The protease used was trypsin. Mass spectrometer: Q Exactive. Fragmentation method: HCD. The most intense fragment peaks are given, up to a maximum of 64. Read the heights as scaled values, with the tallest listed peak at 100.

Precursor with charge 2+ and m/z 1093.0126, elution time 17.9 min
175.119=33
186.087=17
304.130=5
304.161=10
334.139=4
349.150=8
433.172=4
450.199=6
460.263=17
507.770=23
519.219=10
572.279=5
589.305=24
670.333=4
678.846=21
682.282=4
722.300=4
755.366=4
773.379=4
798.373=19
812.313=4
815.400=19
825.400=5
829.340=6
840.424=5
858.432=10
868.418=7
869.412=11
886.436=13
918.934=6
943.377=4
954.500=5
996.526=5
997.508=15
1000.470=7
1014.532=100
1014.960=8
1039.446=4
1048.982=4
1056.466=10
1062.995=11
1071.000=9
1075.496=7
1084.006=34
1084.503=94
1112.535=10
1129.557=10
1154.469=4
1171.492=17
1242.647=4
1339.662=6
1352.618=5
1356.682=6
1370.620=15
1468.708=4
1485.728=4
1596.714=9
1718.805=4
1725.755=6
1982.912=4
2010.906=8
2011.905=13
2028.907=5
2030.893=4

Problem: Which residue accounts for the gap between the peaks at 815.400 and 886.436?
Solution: That is a gap of 71.036, so it matches alanine (A) (residue mass 71.037).

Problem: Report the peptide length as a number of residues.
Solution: 18 residues.

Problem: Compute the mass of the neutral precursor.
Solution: Taking the proton mass 1.00728 off the m/z and then multiplying by 2 gives 2184.011 Da.

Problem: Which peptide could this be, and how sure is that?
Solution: ANYTSYENIDKAPEERER, probability 0.99

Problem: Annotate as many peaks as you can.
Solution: 175.119 is y1; 304.161 is y2; 460.263 is y3; 589.305 is y4; 815.400 is y6; 886.436 is y7; 1014.532 is y8; 1129.557 is y9; 1242.647 is y10; 1356.682 is y11; 678.846 is y11 2+; 1485.728 is y12; 868.418 is y14 2+; 918.934 is y15 2+; 1000.470 is y16 2+; 186.087 is b2; 349.150 is b3; 450.199 is b4; 829.340 is b7; 943.377 is b8; 1056.466 is b9; 1171.492 is b10; 1370.620 is b12; 1596.714 is b14; 1725.755 is b15; 2010.906 is b17; 572.279 is y4-NH3; 798.373 is y6-NH3; 869.412 is y7-NH3; 996.526 is y8-H2O; 997.508 is y8-NH3; 1112.535 is y9-NH3; 1339.662 is y11-NH3; 670.333 is y11-NH3 2+; 1468.708 is y12-NH3; 1718.805 is y14-NH3; 1982.912 is y16-NH3; 1048.982 is y17-NH3 2+; 433.172 is b4-NH3; 519.219 is b5-H2O; 682.282 is b6-H2O; 812.313 is b7-NH3; 1039.446 is b9-NH3; 1154.469 is b10-NH3; 1352.618 is b12-H2O; 1084.006 is parent-H2O 2+; 1084.503 is parent-NH3 2+; 2011.905 is b17 isotope

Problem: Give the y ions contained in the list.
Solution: y1, y2, y3, y4, y6, y7, y8, y9, y10, y11, y12, y14, y15 and y16.